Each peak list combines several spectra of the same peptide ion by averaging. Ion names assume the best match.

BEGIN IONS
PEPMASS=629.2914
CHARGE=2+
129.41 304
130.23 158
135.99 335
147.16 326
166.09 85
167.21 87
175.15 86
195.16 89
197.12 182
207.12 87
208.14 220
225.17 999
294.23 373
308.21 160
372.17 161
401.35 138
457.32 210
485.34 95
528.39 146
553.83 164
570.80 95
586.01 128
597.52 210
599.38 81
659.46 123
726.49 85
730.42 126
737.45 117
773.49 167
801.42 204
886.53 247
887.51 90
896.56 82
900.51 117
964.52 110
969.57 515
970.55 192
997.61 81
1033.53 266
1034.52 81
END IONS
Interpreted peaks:
mz,ion
147.16,y1
294.23,y2
457.32,y3
528.39,y4
659.46,y5
773.49,y6
886.53,y7
1033.53,y8
586.01,y9(2+)
225.17,b2
372.17,b3
485.34,b4
599.38,b5
730.42,b6
801.42,b7
401.35,b7(2+)
964.52,b8
207.12,b2-H2O
197.12,a2
135.99,immonium Y
887.51,y7 M+1
1034.52,y8 M+1
Candidate: SHM[Oxidation]LNMAYFK
Confidence in the match: 99%
Mods: oxidation on M3; Molecular formula: C56H84N14O15S2; Explained intensity: 62%; Cleavages seen: 9 of 9; Residues the ladder does not order: none

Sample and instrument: Organism: Zea mays. The technique used to fragment the peptides was HCD. Low-resolution MS/MS; allow 0.5 m/z on fragment masses.